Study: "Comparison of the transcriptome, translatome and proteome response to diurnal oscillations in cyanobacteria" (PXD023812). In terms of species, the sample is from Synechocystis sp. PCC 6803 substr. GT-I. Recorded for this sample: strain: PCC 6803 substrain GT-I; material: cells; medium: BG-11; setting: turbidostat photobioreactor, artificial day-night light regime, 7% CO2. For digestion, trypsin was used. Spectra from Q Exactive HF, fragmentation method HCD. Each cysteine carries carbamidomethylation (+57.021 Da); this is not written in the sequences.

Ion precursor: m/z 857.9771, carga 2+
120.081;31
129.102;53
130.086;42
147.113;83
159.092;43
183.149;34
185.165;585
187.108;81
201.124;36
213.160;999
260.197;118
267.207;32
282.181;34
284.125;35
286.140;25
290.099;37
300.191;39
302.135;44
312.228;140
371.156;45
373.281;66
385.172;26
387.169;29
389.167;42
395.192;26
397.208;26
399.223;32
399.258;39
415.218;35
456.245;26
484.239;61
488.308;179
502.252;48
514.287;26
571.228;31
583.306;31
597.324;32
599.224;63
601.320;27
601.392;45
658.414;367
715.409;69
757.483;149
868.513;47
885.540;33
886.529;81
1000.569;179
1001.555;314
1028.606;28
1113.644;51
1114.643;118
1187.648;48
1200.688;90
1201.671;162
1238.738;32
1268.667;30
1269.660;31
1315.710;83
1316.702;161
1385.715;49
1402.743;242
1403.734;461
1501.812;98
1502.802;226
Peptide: VLVSDSIDQ(deam)VGIDILK
ID confidence: high, 95%
Runners-up: none close
Chemical formula: C76H131N17O27 | Calculated mass: 1713.9400 Da | Mass error: -0.2 ppm | Explained intensity: 76% | Bonds covered: 14 of 15 | Protein: D-3-phosphoglycerate dehydrogenase (serA, P73821) | Protein positions: 32-47 | Order not fixed by the main ion series: V1-L2
Assignments:
- b2, 213.160
- a2, 185.165
- y13, 1403.734
- y6, 658.414
- y9, 1001.555
- y14, 1502.802
- y4, 488.308
- y11, 1201.671
- y12, 1316.702
- y7, 757.483
- b3, 312.228
- y2, 260.197
- y10, 1114.643
- y1, 147.113
- y8, 886.529
- VS internal, 187.108
- y3, 373.281
- y1-H2O, 129.102
- y13-H2O, 1385.715
- y8-H2O, 868.513
- y5, 601.392
- VSD internal, 302.135
- VSDS internal, 389.167
- y1-NH3, 130.086
- b4, 399.258
- LVS internal, 300.191
- SDS internal, 290.099
- SI internal, 201.124
- LVSD internal, 415.218
- VSD-H2O internal, 284.125
- LVS-H2O internal, 282.181
- Q(deam)VGI internal, 399.223
- b6-H2O, 583.306
- b6, 601.320
- b5, 514.287
- Q(deam)VG internal, 286.140